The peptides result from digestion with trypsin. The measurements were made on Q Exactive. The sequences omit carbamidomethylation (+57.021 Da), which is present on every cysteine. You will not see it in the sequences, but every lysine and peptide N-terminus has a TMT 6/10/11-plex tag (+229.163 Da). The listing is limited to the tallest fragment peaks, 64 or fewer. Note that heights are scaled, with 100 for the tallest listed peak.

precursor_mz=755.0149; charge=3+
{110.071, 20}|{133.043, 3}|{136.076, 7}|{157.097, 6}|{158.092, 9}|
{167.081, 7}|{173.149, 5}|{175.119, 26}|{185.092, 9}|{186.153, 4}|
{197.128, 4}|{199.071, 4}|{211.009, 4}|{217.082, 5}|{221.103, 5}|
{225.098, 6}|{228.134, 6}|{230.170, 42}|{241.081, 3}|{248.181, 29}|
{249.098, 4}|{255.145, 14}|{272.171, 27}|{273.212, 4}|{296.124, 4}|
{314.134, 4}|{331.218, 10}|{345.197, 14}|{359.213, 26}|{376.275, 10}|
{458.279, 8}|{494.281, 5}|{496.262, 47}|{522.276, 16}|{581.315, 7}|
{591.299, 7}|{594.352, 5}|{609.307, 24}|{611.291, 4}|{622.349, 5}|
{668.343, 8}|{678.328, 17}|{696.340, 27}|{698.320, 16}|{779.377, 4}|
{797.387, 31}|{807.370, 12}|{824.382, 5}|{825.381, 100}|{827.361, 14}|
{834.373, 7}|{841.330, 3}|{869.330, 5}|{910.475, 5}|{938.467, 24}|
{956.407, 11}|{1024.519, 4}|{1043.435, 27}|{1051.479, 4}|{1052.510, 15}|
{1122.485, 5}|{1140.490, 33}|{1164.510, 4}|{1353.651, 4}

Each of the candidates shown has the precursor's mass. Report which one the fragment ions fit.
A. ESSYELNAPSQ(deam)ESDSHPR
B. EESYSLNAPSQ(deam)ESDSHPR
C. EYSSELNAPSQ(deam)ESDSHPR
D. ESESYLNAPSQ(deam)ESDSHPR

EYSSELNAPSQ(deam)ESDSHPR, listed as C. Matched fragment ions of the b and y series: 14 for A, 13 for B, 16 for C and 13 for D.

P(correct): 0.99
Fragment ions:
immonium H 110.071
immonium Y 136.076
internal-PS-CO 157.097
y1-NH3 158.092
internal-PS-H2O 167.081
y1 175.119
internal-PS 185.092
internal-SE-H2O 199.071
internal-SE 217.082
internal-SH 225.098
internal-LN 228.134
whole tag 230.170
y2-NH3 255.145
y2 272.171
internal-PSQ(deam)-H2O 296.124
internal-PSQ(deam) 314.134
a1 331.218
b1 359.213
a2 494.281
y4 496.262
b2 522.276
a3 581.315
b3-H2O 591.299
b3 609.307
y5 611.291
a4 668.343
b4-H2O 678.328
b4 696.340
y6 698.320
a5 797.387
b5-H2O 807.370
b5 825.381
y7 827.361
a6 910.475
b6 938.467
y8 956.407
a7 1024.519
y9 1043.435
b7 1052.510
y10-H2O 1122.485
y10 1140.490